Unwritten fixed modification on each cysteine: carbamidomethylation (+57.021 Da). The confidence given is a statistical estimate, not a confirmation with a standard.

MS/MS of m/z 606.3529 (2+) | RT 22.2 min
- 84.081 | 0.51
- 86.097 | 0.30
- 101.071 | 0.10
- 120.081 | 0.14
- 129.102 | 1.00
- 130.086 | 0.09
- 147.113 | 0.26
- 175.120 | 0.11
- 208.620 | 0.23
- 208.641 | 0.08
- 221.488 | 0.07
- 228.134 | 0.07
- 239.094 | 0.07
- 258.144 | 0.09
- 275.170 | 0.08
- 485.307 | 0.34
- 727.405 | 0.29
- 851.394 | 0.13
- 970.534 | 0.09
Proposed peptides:
#1 KIENLEPLQK (confidence 90%)
Modified residues: none | Calculated monoisotopic mass: 1210.6921 Da | Matched intensity: 78% | Bonds covered: 4 of 9 | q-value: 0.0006 | Source protein: Dynein axonemal assembly factor 1 (DNAAF1, Q8NEP3) | Neutral mass: 1210.691 Da
Explained peaks: 84.081 = immonium K-NH3 | 86.097 = immonium L/I | 101.071 = immonium Q | 129.102 = y(1)-H2O | 130.086 = y(1)-NH3 | 147.113 = y(1) | 258.144 = y(2)-NH3 | 275.170 = y(2) | 485.307 = y(4) | 727.405 = b(6) | 970.534 = y(8)

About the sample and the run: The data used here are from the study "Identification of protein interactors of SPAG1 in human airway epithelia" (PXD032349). Derived from Homo sapiens. Cleavage enzyme: trypsin. The spectra come from Q Exactive HF, and fragmentation was by HCD.